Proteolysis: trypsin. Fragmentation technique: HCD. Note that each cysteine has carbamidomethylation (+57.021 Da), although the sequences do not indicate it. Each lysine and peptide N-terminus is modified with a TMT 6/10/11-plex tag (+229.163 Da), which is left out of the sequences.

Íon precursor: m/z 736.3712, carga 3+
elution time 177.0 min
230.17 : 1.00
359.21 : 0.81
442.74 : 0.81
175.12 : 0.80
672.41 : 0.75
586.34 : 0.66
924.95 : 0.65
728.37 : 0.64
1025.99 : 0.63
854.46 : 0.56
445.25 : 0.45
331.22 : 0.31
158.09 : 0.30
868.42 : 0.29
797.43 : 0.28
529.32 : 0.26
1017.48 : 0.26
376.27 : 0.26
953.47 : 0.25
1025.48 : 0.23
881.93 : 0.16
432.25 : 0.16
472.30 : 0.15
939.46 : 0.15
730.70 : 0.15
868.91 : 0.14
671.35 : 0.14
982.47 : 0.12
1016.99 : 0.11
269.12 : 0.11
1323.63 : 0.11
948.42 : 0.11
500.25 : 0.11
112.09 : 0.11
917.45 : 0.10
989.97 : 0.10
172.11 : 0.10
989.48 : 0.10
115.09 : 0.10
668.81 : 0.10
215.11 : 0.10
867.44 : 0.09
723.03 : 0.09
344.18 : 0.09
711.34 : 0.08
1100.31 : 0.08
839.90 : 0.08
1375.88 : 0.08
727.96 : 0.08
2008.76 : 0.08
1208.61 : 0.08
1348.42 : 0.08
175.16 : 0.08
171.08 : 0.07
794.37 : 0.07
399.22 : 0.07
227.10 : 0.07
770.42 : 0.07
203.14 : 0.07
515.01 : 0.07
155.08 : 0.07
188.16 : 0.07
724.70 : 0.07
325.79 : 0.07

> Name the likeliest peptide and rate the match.
ELGGPGGGPGAEDRGPEAAAGR, firm, 99%

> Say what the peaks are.
y(1) (175.12) | y(5) (445.25) | y(7) (671.35) | y(8) (728.37) | y(9)(2+) (442.74) | y(10)(2+) (500.25) | y(19)(2+) (839.90) | y(21)(2+) (924.95) | b(1) (359.21) | b(2) (472.30) | b(3) (529.32) | b(4) (586.34) | b(7) (797.43) | b(8) (854.46) | b(12) (1208.61) | b(13) (1323.63) | b(17)(2+) (881.93) | b(18)(2+) (917.45) | b(21)(2+) (1016.99) | y(1)-NH3 (158.09) | y(2)-NH3 (215.11) | y(8)-NH3 (711.34) | y(9)-NH3 (867.44) | y(10)-NH3 (982.47) | y(14)-NH3(2+) (668.81) | a(1) (331.22) | parent-NH3(3+) (730.70) | internal-GP (155.08) | internal-PE (227.10) | internal-GGPG (269.12) | R-NH3 immonium (112.09) | tag ion (230.17) | b(21)(2+) isotope (1017.48)